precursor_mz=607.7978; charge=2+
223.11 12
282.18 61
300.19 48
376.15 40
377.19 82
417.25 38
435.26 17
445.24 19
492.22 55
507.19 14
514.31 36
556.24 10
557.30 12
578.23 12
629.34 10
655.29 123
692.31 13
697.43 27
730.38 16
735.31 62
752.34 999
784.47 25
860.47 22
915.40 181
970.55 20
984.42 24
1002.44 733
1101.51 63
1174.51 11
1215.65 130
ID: LVSYPYDMAR
Reliability: very high
Mods: none
Formula: C55H83N13O16S
Monoisotopic mass: 1213.5801 Da
Precursor mass error: +0.7 ppm
Explained intensity: 86%
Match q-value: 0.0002
Protein: Adipocyte enhancer-binding protein 1 (AEBP1, Q8IUX7)
Protein's organism: Homo sapiens
Labelled peaks: 377.19 = y3; 492.22 = y4; 655.29 = y5; 752.34 = y6; 915.40 = y7; 1002.44 = y8; 1101.51 = y9; 300.19 = b3; 735.31 = y6-NH3; 984.42 = y8-H2O; 282.18 = b3-H2O; 445.24 = b4-H2O; 376.15 = internal PYD; 507.19 = internal PYDM; 578.23 = internal PYDMA

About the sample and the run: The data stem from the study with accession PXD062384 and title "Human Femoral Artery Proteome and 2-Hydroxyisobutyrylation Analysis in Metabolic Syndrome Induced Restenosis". Sample from Homo sapiens. The proteins were cleaved with trypsin. The mass spectrometer was timsTOF Pro. Multiply charged fragments may be listed at their singly charged m/z, since the data were charge-deconvoluted.